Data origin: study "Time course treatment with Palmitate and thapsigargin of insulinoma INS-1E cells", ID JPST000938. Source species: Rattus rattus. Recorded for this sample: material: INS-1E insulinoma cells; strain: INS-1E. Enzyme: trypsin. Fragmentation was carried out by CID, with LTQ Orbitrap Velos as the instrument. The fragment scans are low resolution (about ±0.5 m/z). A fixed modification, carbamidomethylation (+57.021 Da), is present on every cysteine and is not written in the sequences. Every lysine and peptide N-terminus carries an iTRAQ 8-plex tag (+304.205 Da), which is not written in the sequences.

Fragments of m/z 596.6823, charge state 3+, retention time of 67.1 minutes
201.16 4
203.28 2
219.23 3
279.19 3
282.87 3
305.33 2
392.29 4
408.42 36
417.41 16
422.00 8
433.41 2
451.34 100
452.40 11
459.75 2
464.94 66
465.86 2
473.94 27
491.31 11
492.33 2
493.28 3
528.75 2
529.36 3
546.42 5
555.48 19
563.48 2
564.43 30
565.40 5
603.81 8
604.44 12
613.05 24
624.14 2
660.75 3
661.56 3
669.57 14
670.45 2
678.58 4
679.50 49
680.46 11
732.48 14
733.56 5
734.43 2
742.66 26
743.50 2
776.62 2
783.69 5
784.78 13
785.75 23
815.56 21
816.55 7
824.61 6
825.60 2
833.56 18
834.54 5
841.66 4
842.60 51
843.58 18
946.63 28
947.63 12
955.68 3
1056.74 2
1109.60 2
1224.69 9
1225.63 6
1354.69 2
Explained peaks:
- 451.34: y1 +K
- 564.43: y2 +L
- 282.87: y2++
- 679.50: y3 +D
- 842.60: y4 +Y
- 422.00: y4++
- 955.68: y5 +L
- 1056.74: y6 +T
- 528.75: y6++
- 491.31: b2 +GE
- 604.44: b3 +I
- 732.48: b4 +Q
- 833.56: b5 +T
- 417.41: b5++
- 946.63: b6 +L
- 473.94: b6++
- 1109.60: b7 +Y
- 555.48: b7++
- 1224.69: b8 +D
- 613.05: b8++
- 669.57: b9++ +L
- 433.41: y1-H2O
- 824.61: y4-H2O
- 815.56: b5-H2O
- 408.42: b5-H2O++
- 464.94: b6-H2O++
- 603.81: b8-H2O++
- 452.40: y1 isotope
- 492.33: b2 isotope
- 565.40: y2 isotope
- 680.46: y3 isotope
- 733.56: b4 isotope
- 816.55: b5-H2O isotope
- 825.60: y4-H2O isotope
- 834.54: b5 isotope
- 843.58: y4 isotope
- 947.63: b6 isotope
- 1225.63: b8 isotope
Ranking:
* GEIQTLYDLK | high
Modifications: only the fixed ones | Formula: C67[13C]14H134N18[15N]2O24 | Error: -2.2 ppm | Protein match: Follistatin-like 4 (Fstl4, A0A8I5ZYD0)